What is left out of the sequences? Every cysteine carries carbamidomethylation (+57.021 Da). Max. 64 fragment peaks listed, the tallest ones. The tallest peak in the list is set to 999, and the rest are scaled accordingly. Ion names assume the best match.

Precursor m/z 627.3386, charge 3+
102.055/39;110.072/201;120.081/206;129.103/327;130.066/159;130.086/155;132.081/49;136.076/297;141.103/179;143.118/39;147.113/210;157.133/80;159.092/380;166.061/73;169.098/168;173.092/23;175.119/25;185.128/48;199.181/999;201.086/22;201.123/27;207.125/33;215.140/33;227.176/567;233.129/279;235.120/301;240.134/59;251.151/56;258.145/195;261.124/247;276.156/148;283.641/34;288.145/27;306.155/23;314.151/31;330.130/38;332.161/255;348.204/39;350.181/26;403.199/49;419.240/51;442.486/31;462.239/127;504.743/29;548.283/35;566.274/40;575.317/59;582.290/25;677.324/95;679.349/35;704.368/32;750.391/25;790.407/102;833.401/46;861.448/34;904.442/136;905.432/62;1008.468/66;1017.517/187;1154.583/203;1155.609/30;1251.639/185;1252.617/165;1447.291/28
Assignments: y1 (147.11), y2 (276.16), y3 (462.24), y4 (575.32), y5 (704.37), y6 (833.40), y7 (904.44), y8 (1017.52), y9 (1154.58), y10 (1251.64), b2 (227.18), y1-H2O (129.10), y1-NH3 (130.09), y2-H2O (258.15), y2-NH3++ (130.07), a2 (199.18), int(AP-CO) (141.10), int(LA-CO) (157.13), int(AP) (169.10), int(AE-CO) (173.09), int(LA) (185.13), int(AE) (201.09), int(PH-CO) (207.13), int(PY-CO) (233.13), int(PH) (235.12), int(HL) (251.15), int(PY) (261.12), int(APH) (306.16), int(AEE) (330.13), int(APY) (332.16), int(PHL) (348.20), int(APYA) (403.20), int(APHL) (419.24), int(PHLAE) (548.28), int(PYAPH) (566.27), int(PHLAEE) (677.32), immonium E (102.06), immonium H (110.07), immonium Y (136.08), immonium W (159.09)
Putative peptide: LLAPYAPHLAEELWEK
Match confidence: very strong
Elemental formula: C90H134N20O24
Error: +3.2 ppm
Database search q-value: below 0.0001
Neutral mass: 1878.994 Da
Order not shown by the fragments: A3-A6

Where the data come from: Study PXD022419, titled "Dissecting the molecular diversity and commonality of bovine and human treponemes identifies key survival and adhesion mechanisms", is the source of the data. Recorded for this sample: material: cell pellet. Proteins were proteolysed with trypsin. Which instrument? Q Exactive.